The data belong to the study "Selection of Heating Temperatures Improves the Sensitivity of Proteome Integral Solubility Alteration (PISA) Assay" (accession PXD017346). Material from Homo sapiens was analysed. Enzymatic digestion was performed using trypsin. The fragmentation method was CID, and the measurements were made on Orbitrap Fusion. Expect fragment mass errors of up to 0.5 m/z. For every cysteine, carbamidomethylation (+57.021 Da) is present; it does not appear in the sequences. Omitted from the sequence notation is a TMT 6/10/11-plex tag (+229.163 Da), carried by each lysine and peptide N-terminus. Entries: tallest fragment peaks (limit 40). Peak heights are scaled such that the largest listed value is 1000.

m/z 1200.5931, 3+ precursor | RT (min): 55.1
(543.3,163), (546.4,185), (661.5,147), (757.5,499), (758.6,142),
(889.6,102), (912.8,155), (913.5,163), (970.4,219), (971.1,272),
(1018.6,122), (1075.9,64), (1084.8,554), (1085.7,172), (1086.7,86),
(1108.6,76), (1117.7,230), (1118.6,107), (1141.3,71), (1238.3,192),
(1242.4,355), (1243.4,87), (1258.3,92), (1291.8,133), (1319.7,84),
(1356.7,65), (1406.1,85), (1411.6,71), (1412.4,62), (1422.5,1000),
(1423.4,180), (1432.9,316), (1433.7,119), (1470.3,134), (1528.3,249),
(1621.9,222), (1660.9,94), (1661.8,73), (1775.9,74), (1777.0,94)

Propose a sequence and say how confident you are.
{"EPWDGRDGELPVEDDIDLSDVELDDLGK": 0.99}

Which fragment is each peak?
y24^2+ 1422.5
b17^2+ 1084.8
b4 757.5
b20^2+ 1242.4
y11 1432.9
y8 1117.7
b15^2+ or b6 970.4
y3 546.4
b7^2+ 543.3
b14^2+ 912.8
y4 661.5
b4 isotope 758.6
b24^2+ 1470.3
b21^2+ 1291.8
y7 1018.6
y11 isotope 1433.7
y8 isotope 1118.6
y6 889.6
y14 isotope 1777.0
y13 1660.9
y21^2+ 1258.3
y10 1319.7
y18^2+ 1108.6
y14 1775.9
y13 isotope 1661.8
b18^2+ 1141.3

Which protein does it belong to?
Protein disulfide-isomerase A6 (PDIA6, Q15084), residues 410 to 437.

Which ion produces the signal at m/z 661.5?
mz=661.5; ion=y4; description=the last 4 residues (DLGK), charge 1+

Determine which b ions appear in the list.
b4, b7, b14, b17, b18, b20, b21 and b24.